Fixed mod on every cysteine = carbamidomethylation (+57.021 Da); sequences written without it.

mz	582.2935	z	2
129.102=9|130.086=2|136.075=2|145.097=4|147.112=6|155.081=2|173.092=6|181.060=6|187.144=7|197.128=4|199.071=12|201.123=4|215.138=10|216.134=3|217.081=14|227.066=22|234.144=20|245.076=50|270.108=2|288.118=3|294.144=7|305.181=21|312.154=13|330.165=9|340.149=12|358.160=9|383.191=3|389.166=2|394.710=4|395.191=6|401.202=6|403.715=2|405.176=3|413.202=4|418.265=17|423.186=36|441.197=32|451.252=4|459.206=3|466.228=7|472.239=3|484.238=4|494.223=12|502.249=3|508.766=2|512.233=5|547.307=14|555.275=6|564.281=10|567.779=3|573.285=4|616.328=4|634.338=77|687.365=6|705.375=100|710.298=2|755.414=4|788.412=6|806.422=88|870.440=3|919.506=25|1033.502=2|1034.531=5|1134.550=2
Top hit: EDLTASELASK
Match confidence: confident
Mods: none; Monoisotopic mass: 1162.5717 Da; Explained intensity: 80%; Protein's organism: Candida albicans; Neutral mass: 1162.572 Da
Ion assignments: 129.10 y1-H2O | 130.09 y1-NH3 | 145.10 TA-CO internal | 147.11 y1 | 155.08 TA-H2O internal | 173.09 TA internal | 187.14 LT-CO internal | 197.13 LT-H2O internal | 215.14 LT internal | 216.13 y2-H2O | 217.08 a2 | 227.07 b2-H2O | 234.14 y2 | 245.08 b2 | 270.11 ASE-H2O internal | 288.12 ASE internal | 305.18 y3 | 330.17 a3 | 340.15 b3-H2O | 358.16 b3 | 389.17 TASE internal | 394.71 y8-H2O(2+) | 401.20 DLTA internal | 403.72 y8(2+) | 418.27 y4 | 441.20 b4-H2O | 451.25 y9-H2O(2+) | 459.21 b4 | 508.77 y10-H2O(2+) | 512.23 b5-H2O | 547.31 y5 | 573.29 p-H2O(2+) | 616.33 y6-H2O | 634.34 y6 | 687.37 y7-H2O | 705.38 y7 | 788.41 y8-H2O | 806.42 y8 | 919.51 y9 | 1034.53 y10

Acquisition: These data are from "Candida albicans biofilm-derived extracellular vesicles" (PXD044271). The material is from Candida albicans. Recorded for this sample: strain: SC5314; material: biofilm-derived extracellular vesicles; medium: RPMI 1640 with HEPES; time: 48 h biofilm growth. The protein sample was treated with trypsin for digestion. The data come from Q Exactive HF.